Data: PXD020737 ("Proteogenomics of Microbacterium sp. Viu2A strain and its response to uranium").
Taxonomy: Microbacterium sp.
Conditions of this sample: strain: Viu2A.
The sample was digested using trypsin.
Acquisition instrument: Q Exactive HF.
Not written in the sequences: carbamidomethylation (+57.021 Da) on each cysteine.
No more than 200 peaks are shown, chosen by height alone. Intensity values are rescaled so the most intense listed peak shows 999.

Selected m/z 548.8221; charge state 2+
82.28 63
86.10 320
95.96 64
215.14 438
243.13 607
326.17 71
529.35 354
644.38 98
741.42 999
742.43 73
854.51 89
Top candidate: ELLPDLLAGR - 0.90
Elemental formula: C49H85N13O15; Calculated mass: 1095.6288 Da; Precursor mass error: +0.8 ppm; Matched intensity: 96%; Bonds covered: 4 of 9; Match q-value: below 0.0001
Peak annotations:
741.42	y7
243.13	b2
215.14	a2
529.35	y5
86.10	imm. L/I
644.38	y6
854.51	y8
742.43	y7 iso1
326.17	int. LPD